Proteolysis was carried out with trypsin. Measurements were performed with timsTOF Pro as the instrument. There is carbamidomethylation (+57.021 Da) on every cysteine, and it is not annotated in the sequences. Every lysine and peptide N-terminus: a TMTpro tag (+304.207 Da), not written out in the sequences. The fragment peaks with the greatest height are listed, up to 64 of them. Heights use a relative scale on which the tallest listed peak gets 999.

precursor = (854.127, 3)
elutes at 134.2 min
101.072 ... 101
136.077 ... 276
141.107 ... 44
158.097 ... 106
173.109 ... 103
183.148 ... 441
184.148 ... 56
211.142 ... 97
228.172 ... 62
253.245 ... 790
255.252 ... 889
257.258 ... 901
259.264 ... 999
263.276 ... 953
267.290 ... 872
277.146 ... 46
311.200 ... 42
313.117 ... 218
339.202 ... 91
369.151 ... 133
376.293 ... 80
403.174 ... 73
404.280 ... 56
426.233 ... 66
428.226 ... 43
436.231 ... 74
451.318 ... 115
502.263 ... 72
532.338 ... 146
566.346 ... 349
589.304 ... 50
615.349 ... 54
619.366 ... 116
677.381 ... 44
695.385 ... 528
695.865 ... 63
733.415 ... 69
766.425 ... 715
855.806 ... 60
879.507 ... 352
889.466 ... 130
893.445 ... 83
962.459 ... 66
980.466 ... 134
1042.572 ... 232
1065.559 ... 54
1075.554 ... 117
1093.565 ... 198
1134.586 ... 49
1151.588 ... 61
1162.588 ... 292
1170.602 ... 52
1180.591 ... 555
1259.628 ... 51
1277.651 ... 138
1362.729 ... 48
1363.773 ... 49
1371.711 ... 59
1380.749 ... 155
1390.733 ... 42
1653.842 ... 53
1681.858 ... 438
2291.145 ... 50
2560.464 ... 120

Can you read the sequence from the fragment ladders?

The precursor at m/z 854.127 with charge 3+ has a neutral mass of 2559.359 Da.

y-ion ladder, read starting at the C-terminus, from H2O plus a proton (19.018):
y1 451.318: +432.300 = K(+304.21)
y2 566.346: +115.028 = D
y3 695.385: +129.039 = E
y4 766.425: +71.040 = A
y5 879.507: +113.082 = L/I
y6 1042.572: +163.065 = Y
y 1380.749: +338.177 = an unread stretch
Step from the final y ion to the whole peptide (MH+): 1179.62 = an unread stretch

Starting from a proton (1.007), the b series reads from the N-terminus:
b1 404.280: +403.273 = V with the terminal +304.21
b2 532.338: +128.058 = Q
b3 619.366: +87.028 = S
b4 733.415: +114.049 = N
b5 893.445: +160.030 = C(+57.02)
b6 980.466: +87.021 = S
b7 1093.565: +113.099 = L/I
b8 1180.591: +87.026 = S
b9 1277.651: +97.060 = P
b10 1390.733: +113.082 = L/I
b12 1681.858: +291.125 = a gap that fits Q + Y (order open)

Between the cleavages of b 1390.733 and y 1042.572, by the precursor mass: 128.07 = Q

Matched peptide: VQSNCSLSPIQYLAEDK. Calculated mass: 2559.350 Da. Note that the steps do not separate L from I.

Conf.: 99%
Marked peaks: 101.072 = imm Q, 136.077 = imm Y, 339.202 = int PIQ, 376.293 = a1, 404.280 = b1, 426.233 = int SPIQ, 451.318 = y1, 502.263 = int PIQY, 532.338 = b2, 566.346 = y2, 615.349 = int PIQYL, 619.366 = b3, 677.381 = y3-H2O, 695.385 = y3, 733.415 = b4, 766.425 = y4, 879.507 = y5, 893.445 = b5, 962.459 = b6-H2O, 980.466 = b6, 1042.572 = y6, 1065.559 = a7, 1075.554 = b7-H2O, 1093.565 = b7, 1162.588 = b8-H2O, 1180.591 = b8, 1259.628 = b9-H2O, 1277.651 = b9, 1362.729 = a10, 1380.749 = y9, 1390.733 = b10, 1681.858 = b12